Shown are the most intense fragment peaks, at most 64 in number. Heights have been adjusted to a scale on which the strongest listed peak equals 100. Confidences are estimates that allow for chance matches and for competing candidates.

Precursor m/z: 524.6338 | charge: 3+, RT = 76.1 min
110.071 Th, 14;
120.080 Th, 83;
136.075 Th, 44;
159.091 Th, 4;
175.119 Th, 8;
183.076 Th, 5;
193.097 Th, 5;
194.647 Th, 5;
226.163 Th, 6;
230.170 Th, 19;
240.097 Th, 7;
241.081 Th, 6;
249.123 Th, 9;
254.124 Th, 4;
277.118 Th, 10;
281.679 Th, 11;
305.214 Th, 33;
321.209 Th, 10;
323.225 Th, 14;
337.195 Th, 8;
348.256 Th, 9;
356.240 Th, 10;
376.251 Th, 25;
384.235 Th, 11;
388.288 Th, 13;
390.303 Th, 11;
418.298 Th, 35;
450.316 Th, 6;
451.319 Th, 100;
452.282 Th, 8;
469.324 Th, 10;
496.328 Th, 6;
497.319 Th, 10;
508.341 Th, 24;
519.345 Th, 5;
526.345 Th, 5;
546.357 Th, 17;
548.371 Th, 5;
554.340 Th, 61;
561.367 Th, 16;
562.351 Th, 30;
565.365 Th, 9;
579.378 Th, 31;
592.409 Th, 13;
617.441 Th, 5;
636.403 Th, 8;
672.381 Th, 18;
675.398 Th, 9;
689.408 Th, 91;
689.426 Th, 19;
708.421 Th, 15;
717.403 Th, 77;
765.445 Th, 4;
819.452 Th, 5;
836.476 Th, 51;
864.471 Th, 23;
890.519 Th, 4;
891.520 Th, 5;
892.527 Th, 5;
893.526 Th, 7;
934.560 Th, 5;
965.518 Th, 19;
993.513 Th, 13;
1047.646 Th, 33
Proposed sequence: RNIIGYFEQK[+304.2071] (confident, 99%)
Mods: a TMTpro tag on K10; Theoretical neutral mass: 1570.8792 Da; Error: +0.2 ppm; Share of listed intensity explained: 65%; Backbone bonds with an ion: 7 of 9; Observed mass: 1570.880 Da; Residues the ladder does not order: R1-I3
Marked peaks:
* 120.080 = F immonium
* 136.075 = Y immonium
* 226.163 = y1^2
* 249.123 = internal-FE-CO
* 254.124 = b2-NH3
* 277.118 = internal-FE
* 281.679 = y2-NH3^2
* 305.214 = whole tag
* 356.240 = a3
* 384.235 = b3
* 451.319 = y1
* 469.324 = a4
* 497.319 = b4
* 526.345 = a5
* 554.340 = b5
* 561.367 = y2-H2O
* 562.351 = y2-NH3
* 579.378 = y2
* 689.408 = a6
* 708.421 = y3
* 717.403 = b6
* 836.476 = a7
* 864.471 = b7
* 965.518 = a8
* 993.513 = b8

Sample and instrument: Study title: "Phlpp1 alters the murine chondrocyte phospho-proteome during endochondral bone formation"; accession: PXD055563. The sample was obtained from Mus musculus. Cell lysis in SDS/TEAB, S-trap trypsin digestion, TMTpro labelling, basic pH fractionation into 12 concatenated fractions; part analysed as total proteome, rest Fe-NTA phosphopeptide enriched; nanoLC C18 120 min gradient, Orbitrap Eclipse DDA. Proteins were proteolysed with trypsin.